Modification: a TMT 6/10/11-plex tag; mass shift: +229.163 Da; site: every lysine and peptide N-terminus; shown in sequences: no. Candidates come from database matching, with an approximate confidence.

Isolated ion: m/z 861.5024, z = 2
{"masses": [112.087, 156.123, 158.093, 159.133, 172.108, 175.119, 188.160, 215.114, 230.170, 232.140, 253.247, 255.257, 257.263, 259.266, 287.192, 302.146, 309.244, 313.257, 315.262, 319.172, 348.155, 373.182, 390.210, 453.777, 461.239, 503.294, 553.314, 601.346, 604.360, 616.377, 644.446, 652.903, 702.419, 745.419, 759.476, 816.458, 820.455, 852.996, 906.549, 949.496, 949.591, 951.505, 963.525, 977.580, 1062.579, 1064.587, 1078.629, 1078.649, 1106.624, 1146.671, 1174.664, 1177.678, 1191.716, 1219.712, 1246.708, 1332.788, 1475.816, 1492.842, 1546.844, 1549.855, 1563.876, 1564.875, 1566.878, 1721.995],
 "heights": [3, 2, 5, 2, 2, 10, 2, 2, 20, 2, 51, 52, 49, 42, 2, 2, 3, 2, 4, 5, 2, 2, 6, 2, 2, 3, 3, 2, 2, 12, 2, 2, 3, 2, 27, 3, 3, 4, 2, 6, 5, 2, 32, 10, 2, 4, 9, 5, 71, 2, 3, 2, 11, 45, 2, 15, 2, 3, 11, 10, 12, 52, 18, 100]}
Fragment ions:
  175.119 y1
  232.140 y2
  319.172 y3
  390.210 y4
  503.294 y5
  616.377 y6
  745.419 y7
  816.458 y8
  963.525 y9
  287.192 b1
  644.446 b2
  759.476 b3
  906.549 b4
  977.580 b5
  1106.624 b6
  1219.712 b7
  1332.788 b8
  702.419 b9(2+)
  158.093 y1-NH3
  215.114 y2-NH3
  302.146 y3-NH3
  373.182 y4-NH3
  949.591 a5
  1078.629 a6
  1191.716 a7
  1721.995 prec
  348.155 int(FAE)
  461.239 int(FAEL)
  112.087 Imm-R-NH3
  230.170 intact tag
Best candidate: GKDFAELIASGR
Conf.: confident
Alternatives: nothing close
PTMs: only the fixed ones
Chemical formula: C71[13C]8H130N18[15N]2O22
Monoisotopic mass: 1720.9878 Da
Bond coverage: 11 of 11
Measured neutral mass: 1720.990 Da

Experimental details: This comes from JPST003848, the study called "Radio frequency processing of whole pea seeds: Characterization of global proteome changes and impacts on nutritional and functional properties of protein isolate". Sample origin: Lathyrus oleraceus subsp. oleraceus. Recorded for this sample: material: seed protein isolate. Protease used: trypsin. Measured on Q Exactive.